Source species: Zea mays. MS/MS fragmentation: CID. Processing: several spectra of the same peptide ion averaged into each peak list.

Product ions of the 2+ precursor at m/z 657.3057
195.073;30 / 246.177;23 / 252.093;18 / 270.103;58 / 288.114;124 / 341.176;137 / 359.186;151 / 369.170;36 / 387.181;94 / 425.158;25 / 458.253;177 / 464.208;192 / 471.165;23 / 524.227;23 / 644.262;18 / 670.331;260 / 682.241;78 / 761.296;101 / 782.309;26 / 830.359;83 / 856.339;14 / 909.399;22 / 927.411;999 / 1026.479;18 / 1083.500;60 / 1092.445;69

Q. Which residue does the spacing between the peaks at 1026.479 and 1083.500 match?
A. The gap amounts to 57.021; the matching residue is glycine (G) at residue mass 57.021.

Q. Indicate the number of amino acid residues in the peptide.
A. Peptide length = 12 residues.

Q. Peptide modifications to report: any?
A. Yes, record carbamidomethylation on C6.

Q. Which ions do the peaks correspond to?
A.
* 246.18 = y2 +VK
* 458.25 = y4 +PD
* 670.33 = y6 +PD
* 830.36 = y7 +C(+57.02)
* 927.41 = y8 +P
* 464.21 = y8++
* 1026.48 = y9 +V
* 1083.50 = y10 +G
* 288.11 = b3 +ETG
* 387.18 = b4 +V
* 644.26 = b6 +PC(+57.02)
* 856.34 = b8 +PD
* 909.40 = y8-H2O
* 270.10 = b3-H2O
* 369.17 = b4-H2O
* 359.19 = a4
* 425.16 = int. PDPD
* 524.23 = int. PDPDV
* 682.24 = int. PC(+57.02)PDPD

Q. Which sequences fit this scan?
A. ETGVPC(+57.02)PDPDVK [very high, 99%]

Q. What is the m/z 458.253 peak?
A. m/z 458.253 = y4; the last 4 residues (PDVK), charge 1+.

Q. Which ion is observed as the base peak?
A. The peak at m/z 927.411 comes from y8, that is, the last 8 residues (PCPDPDVK), charge 1+.

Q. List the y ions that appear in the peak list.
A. y2, y4, y6, y7, y8, y9 and y10.